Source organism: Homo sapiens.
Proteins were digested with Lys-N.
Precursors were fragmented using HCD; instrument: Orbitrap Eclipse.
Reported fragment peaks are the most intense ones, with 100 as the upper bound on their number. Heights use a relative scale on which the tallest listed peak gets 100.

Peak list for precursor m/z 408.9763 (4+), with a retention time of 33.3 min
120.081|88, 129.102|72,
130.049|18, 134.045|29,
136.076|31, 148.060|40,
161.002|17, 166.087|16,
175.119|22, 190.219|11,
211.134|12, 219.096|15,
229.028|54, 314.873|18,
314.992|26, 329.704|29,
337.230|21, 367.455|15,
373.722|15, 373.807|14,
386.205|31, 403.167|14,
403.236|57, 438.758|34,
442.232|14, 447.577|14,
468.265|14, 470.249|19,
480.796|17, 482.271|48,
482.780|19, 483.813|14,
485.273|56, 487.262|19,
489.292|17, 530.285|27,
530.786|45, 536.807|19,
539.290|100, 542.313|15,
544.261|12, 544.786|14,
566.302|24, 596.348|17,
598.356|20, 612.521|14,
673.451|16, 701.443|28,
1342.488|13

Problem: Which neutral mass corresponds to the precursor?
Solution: From (m/z − 1.00728) × 4 we get 1631.876 Da.

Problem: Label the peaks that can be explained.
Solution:
- y1 +R, 175.119
- y5(2+), 329.704
- y6(2+) +F, 403.236
- y7(2+) +A, 438.758
- y8(2+) +S, 482.271
- y9(2+) +N, 539.290
- b3 +KEQ, 386.205
- b4 +V, 485.273
- y4-NH3, 542.313
- y9-H2O(2+), 530.285
- y9-NH3(2+), 530.786
- y10-NH3(2+), 566.302
- Imm-F, 120.081

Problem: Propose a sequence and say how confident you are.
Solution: KEQVANSAFVERVR
Certainty: confident, 99%
Other possibilities: none

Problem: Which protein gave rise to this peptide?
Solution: Heat shock protein HSP 90-beta (HSP90AB1, P08238), residues 491 to 504 (shared; other genes: 1).